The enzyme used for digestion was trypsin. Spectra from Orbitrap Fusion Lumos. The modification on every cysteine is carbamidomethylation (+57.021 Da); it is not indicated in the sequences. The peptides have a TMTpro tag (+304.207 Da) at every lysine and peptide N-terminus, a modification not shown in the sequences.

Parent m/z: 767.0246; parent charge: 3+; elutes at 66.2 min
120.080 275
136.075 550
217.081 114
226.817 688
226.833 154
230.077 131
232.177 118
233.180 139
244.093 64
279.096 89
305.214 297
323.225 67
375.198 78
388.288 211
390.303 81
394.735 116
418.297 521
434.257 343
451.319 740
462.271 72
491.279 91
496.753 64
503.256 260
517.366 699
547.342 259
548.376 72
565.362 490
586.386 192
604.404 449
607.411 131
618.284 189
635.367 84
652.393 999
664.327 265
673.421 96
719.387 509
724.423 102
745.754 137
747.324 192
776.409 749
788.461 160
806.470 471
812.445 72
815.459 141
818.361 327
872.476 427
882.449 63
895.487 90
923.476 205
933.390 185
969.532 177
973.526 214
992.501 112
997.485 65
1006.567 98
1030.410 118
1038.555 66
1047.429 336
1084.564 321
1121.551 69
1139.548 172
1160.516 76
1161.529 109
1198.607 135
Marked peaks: imm. F 120.080, int. GN(deam)G 230.077, cleaved tag 305.214, y3 375.198, b1 434.257, y4 503.256, b2 547.342, y5 618.284, b4 719.387, y6 747.324, b5 776.409, y7 818.361, a6 895.487, b6 923.476, y8 933.390, b7-H2O 992.501, y9-NH3 1030.410, y9 1047.429, b8-H2O 1121.551, b8 1139.548, y10 1160.516, y10 iso1 1161.529
Match: EIGN(deam)GFSELNDAEDQAER
Probability correct: 0.98
Modified residues: deamidation on N4
Precursor mass error: -2.3 ppm
Bonds covered: 13 of 17
Observed mass: 2298.052 Da